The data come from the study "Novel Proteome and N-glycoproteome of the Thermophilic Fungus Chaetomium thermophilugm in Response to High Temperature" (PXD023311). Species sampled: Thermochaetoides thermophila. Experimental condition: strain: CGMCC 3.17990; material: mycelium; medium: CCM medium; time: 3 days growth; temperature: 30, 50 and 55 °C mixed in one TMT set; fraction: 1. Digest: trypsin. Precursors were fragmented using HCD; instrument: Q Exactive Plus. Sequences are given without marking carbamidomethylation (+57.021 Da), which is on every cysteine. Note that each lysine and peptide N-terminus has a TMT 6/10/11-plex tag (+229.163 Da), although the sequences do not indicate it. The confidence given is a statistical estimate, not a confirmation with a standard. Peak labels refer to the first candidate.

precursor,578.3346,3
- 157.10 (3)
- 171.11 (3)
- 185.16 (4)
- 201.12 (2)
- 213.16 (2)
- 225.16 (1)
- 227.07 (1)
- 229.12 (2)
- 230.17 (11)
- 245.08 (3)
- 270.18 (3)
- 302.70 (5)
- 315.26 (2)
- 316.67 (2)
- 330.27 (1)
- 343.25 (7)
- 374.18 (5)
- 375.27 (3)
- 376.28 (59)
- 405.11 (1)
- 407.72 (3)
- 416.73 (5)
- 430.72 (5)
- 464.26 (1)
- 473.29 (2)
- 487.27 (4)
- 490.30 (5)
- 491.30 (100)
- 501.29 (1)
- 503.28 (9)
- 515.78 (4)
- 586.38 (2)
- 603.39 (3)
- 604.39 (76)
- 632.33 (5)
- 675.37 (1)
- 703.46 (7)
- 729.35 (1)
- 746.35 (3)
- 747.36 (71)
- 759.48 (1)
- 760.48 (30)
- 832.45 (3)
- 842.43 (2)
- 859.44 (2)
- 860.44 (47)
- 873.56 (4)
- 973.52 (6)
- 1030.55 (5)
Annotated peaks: 157.10 (int. GV) | 171.11 (int. LG) | 185.16 (int. VL-28) | 201.12 (int. DI-28) | 213.16 (int. VL) | 227.07 (int. ED-18) | 229.12 (int. DI) | 230.17 (tag ion) | 245.08 (int. ED) | 270.18 (int. LGV) | 302.70 (y3(2+)) | 315.26 (a1) | 343.25 (b1) | 376.28 (y1) | 405.11 (int. CED) | 473.29 (y2-18) | 491.30 (y2) | 503.28 (b2) | 586.38 (y3-18) | 604.39 (y3) | 632.33 (b3) | 703.46 (y4) | 729.35 (b4-18) | 747.36 (b4) | 760.48 (y5) | 832.45 (a5) | 842.43 (b5-18) | 860.44 (b5) | 873.56 (y6) | 973.52 (b6) | 1030.55 (b7)
Best candidate: ICEDILGVLDK 0.99
Modifications: only the fixed ones; Molecular formula: C71[13C]8H135N15[15N]2O23S; Theoretical neutral mass: 1731.9847 Da; Mass error: -1.5 ppm; Explained intensity: 90%; Cleavages seen: 10 of 10; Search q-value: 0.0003; Source protein: Putative 14-3-3 protein (CTHT_0054410, G0SBQ5); Location: 74-84; Neutral mass: 1731.982 Da; Stretches of unproven order: none